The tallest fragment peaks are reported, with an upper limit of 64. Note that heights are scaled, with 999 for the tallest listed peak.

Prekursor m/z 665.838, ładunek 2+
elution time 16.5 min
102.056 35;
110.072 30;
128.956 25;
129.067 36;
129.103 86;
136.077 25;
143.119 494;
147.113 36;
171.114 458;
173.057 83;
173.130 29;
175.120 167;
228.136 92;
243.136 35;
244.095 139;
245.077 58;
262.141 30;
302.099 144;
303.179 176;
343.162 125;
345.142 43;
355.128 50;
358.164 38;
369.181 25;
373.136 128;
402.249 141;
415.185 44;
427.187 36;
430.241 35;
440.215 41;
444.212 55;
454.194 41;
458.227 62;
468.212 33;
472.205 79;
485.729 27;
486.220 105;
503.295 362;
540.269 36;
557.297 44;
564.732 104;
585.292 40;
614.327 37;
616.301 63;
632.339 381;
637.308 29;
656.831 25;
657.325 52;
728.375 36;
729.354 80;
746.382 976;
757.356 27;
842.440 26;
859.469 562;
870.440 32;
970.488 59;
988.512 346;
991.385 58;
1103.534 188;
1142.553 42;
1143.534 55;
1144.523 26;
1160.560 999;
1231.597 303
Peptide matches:
1. VAGDELNETVQR (confidence 99%)
Mods: none
Theoretical neutral mass: 1329.6525 Da
Backbone bonds with an ion: 11 of 11
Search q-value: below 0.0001
Observed mass: 1329.661 Da
Stretches of unproven order: none
Peak identities:
102.056 35 "imm(E)";
110.072 30 "n/a";
128.956 25 "n/a";
129.067 36 "int(AG)";
129.103 86 "n/a";
136.077 25 "n/a";
143.119 494 "a2";
147.113 36 "n/a";
171.114 458 "b2";
173.057 83 "int(GD)";
173.130 29 "n/a";
175.120 167 "y1";
228.136 92 "b3";
243.136 35 "int(EL)";
244.095 139 "int(NE)";
245.077 58 "int(DE)";
262.141 30 "n/a";
302.099 144 "int(GDE)";
303.179 176 "y2";
343.162 125 "b4";
345.142 43 "int(NET)";
355.128 50 "n/a";
358.164 38 "int(DEL)";
369.181 25 "n/a";
373.136 128 "int(AGDE)";
402.249 141 "y3";
415.185 44 "int(GDEL)";
427.187 36 "n/a";
430.241 35 "y7++";
440.215 41 "n/a";
444.212 55 "a5";
454.194 41 "b5-H2O";
458.227 62 "int(LNET)";
468.212 33 "n/a";
472.205 79 "b5";
485.729 27 "n/a";
486.220 105 "int(ELNE)";
503.295 362 "y4";
540.269 36 "n/a";
557.297 44 "a6";
564.732 104 "n/a";
585.292 40 "b6";
614.327 37 "y5-H2O";
616.301 63 "y11++";
632.339 381 "y5";
637.308 29 "n/a";
656.831 25 "precursor-H2O++";
657.325 52 "precursor-NH3++";
728.375 36 "y6-H2O";
729.354 80 "y6-NH3";
746.382 976 "y6";
757.356 27 "n/a";
842.440 26 "y7-NH3";
859.469 562 "y7";
870.440 32 "n/a";
970.488 59 "n/a";
988.512 346 "y8";
991.385 58 "n/a";
1103.534 188 "y9";
1142.553 42 "y10-H2O";
1143.534 55 "y10-NH3";
1144.523 26 "n/a";
1160.560 999 "y10";
1231.597 303 "y11"

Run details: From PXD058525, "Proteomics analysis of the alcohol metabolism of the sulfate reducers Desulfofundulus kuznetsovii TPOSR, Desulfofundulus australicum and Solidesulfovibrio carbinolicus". Mid-exponential cells pelleted, sonicated, reduced (DTT), urea-denatured, acrylamide-alkylated, protein aggregation capture on magnetic beads, on-bead trypsin digestion, C8 cleanup; label-free nLC-MS/MS on Orbitrap Exploris 480. The sample: material: cells; genotype: wild type; treatment: electron donor: methanol; dose: 20 mM; medium: sulfate basal medium with cobalt and vitamin B12; time: mid-exponential phase. The digesting enzyme was trypsin. Tandem mass spectra were obtained on Orbitrap Exploris 480 by means of HCD fragmentation.